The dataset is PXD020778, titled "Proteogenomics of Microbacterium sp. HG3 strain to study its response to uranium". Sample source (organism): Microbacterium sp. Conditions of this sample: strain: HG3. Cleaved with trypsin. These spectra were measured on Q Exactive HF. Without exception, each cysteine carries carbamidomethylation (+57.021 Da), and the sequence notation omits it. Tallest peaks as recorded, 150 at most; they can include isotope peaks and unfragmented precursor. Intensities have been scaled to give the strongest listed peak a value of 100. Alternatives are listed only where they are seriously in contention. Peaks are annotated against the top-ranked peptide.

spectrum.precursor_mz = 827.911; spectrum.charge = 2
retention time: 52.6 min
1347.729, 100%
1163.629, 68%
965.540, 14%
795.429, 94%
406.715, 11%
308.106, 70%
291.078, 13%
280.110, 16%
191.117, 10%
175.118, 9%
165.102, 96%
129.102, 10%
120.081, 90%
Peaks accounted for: 175.118: y_1, 795.429: y_7, 965.540: y_9, 1163.629: y_11, 1347.729: y_13, 308.106: b_2, 280.110: a_2, 120.081: Imm-F
Matches:
* FCPSPTGLPHVGMVR: strong
Elemental formula: C73H115N21O19S2; Share of listed intensity explained: 77%; Bonds covered: 5 of 14; Protein match: Glutamate--tRNA ligase (gltX, A0A4Y4B246); Protein positions: 20-34; Precursor neutral mass: 1653.807 Da; Order taken from the database: F1-C2, P3-S4, P5-T6, G7-L8, P9-V14